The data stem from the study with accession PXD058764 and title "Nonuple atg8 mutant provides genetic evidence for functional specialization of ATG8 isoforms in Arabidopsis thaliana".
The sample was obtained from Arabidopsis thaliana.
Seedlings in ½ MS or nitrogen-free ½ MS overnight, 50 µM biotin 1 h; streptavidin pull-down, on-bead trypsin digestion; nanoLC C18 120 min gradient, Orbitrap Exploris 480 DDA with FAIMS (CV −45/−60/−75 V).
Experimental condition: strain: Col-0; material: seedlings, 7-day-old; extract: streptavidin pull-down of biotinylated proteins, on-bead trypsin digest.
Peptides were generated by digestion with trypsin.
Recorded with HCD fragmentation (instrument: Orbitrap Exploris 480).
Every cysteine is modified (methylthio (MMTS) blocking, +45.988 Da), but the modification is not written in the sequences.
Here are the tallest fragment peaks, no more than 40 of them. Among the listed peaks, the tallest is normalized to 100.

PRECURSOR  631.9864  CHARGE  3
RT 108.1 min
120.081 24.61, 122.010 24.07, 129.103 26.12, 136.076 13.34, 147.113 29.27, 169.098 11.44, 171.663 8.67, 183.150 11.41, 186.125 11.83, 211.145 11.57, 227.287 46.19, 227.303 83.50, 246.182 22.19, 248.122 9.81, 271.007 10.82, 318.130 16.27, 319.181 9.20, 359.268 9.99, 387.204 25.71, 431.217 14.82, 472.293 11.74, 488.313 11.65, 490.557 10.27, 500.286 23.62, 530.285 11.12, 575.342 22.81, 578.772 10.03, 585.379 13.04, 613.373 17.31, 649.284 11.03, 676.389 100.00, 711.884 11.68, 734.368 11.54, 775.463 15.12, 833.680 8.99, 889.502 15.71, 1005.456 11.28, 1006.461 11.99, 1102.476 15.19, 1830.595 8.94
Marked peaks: 676.389 = y6, 147.113 = y1, 129.103 = y1-H2O, 387.204 = internal PAFA, 120.081 = immonium F, 500.286 = b5, 575.342 = y5, 246.182 = y2, 613.373 = b6, 318.130 = internal TSE, 889.502 = y8, 1102.476 = b10-NH3, 775.463 = y7, 431.217 = internal TSEI, 585.379 = a6, 1006.461 = b9 13C, 472.293 = a5, 488.313 = y4, 211.145 = b2, 169.098 = internal PA, 183.150 = a2, 1005.456 = b9, 649.284 = internal PAFALC, 359.268 = y3
Candidate: LPAFALCENNVTSEIVK, 99%
Modified residues: only the fixed ones | Chemical formula: C83H136N20O26S2 | Calculated monoisotopic mass: 1892.9376 Da | Precursor mass error: -0.1 ppm | Order not shown by the fragments: L1-P2, A3-A5, C7-N9